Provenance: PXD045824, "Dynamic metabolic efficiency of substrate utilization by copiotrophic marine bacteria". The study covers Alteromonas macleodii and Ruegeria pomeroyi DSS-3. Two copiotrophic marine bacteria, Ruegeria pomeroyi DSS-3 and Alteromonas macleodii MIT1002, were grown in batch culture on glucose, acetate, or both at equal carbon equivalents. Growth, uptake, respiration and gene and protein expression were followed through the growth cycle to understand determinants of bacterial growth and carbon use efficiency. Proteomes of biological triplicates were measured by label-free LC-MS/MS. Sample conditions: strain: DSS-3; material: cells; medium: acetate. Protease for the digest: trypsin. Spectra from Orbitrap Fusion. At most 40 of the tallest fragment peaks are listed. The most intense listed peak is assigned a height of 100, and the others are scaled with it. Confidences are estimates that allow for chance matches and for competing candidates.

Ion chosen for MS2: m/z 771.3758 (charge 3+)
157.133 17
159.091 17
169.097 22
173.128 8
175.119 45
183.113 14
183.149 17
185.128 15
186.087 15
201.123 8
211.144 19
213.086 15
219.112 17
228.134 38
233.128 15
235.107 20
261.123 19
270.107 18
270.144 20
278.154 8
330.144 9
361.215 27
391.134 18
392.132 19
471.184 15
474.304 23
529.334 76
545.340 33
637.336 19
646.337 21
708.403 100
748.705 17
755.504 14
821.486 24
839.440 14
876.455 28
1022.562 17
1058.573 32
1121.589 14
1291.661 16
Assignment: LNPYSLMSDPGDNSIYAISVR
Match probability: 90%
Error: -4.3 ppm
Explained intensity: 53%
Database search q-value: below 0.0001
Protein match: Oxidoreductase NAD-binding domain/2Fe-2S iron-sulfur cluster binding domain protein (SPO1581, Q5LT33)
Position in protein: 63-83
Matched peaks:
157.133 17 int AI-CO
159.091 17 unknown
169.097 22 unknown
173.128 8 int SL-CO
175.119 45 y1
183.113 14 int SL-H2O
183.149 17 unknown
185.128 15 int AI
186.087 15 unknown
201.123 8 int SL
211.144 19 unknown
213.086 15 int DP
219.112 17 unknown
228.134 38 b2
233.128 15 int PY-CO
235.107 20 int YA
261.123 19 int PY
270.107 18 int DPG
270.144 20 unknown
278.154 8 unknown
330.144 9 unknown
361.215 27 unknown
391.134 18 unknown
392.132 19 unknown
471.184 15 int PGDNS
474.304 23 y4
529.334 76 unknown
545.340 33 y5
637.336 19 unknown
646.337 21 y12++
708.403 100 y6
748.705 17 unknown
755.504 14 unknown
821.486 24 y7
839.440 14 unknown
876.455 28 unknown
1022.562 17 y9
1058.573 32 unknown
1121.589 14 unknown
1291.661 16 y12